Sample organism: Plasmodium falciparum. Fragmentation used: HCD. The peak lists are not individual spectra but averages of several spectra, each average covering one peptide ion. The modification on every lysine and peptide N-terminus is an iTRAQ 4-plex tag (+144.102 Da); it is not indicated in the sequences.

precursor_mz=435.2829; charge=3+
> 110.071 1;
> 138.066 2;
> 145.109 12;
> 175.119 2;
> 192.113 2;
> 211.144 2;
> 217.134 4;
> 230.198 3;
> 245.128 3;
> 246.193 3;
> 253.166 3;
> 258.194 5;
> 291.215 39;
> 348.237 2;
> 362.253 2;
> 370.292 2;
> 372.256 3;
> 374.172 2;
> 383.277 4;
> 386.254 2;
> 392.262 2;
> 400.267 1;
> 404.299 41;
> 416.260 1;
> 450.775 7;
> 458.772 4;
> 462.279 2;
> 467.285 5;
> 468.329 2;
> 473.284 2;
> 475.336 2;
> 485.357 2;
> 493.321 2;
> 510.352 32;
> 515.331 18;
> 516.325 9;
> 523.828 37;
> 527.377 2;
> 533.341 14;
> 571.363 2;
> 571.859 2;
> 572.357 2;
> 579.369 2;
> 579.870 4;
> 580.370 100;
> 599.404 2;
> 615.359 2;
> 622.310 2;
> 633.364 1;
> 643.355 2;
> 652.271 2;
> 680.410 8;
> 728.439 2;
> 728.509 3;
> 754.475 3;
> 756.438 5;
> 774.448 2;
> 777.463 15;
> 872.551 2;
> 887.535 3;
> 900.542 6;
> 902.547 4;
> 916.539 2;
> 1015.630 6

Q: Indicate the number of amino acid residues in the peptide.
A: The peptide is 8 residues long.

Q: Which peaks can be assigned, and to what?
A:
291.215 → y1 +K
404.299 → y2 +I
533.341 → y3 +E
680.410 → y4 +F
777.463 → y5 +P
467.285 → y6++ +R
523.828 → y7++ +I
258.194 → b1 +I
527.377 → b3 +IR
386.254 → b5++ +PF
900.542 → b6 +E
450.775 → b6++
515.331 → y3-H2O
916.539 → y6-NH3
458.772 → y6-NH3++
510.352 → b3-NH3
754.475 → b5-NH3
230.198 → a1
872.551 → a6
217.134 → int PF-CO
245.128 → int PF
374.172 → int PFE
145.109 → intact tag

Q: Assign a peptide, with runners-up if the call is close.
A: IIRPFEIK (firm, 99%)

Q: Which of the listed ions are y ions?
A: y1, y2, y3, y4, y5, y6 and y7.

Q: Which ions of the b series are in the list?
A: b1, b3, b5 and b6.

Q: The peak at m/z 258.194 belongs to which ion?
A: m/z 258.194 is due to b1, that is, the first residue (I), charge 1+.